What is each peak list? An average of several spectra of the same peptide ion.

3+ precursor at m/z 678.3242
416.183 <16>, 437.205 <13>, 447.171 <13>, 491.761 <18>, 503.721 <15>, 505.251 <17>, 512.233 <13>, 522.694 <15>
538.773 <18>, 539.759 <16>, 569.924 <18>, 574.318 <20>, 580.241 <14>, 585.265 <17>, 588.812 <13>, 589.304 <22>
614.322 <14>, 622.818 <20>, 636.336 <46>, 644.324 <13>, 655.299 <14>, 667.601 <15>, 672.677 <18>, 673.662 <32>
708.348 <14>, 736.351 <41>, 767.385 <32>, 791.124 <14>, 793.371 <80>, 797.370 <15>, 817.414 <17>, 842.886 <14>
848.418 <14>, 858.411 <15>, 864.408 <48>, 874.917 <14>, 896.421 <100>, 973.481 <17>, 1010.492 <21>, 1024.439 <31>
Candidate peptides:
* SNVHVVMELC(+57.02)AGGELFDR	secure
Modifications: carbamidomethylation on C10; Formula: C86H137N25O28S2; Backbone bonds with an ion: 8 of 17; From protein: Calcium-dependent protein kinase 2 (CPK2, P49101); Residues the ladder does not order: S1-V6, G13-L15, F16-R18
Assignments: b8 896.421, y7 793.371, y8 864.408, b6 636.336, y6 736.351, b7 767.385, y9 1024.439, b9^2 505.251, b10^2 585.265, y9-H2O^2 503.721, y3 437.205

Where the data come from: The sample under study is from Zea mays. Precursors were fragmented using CID.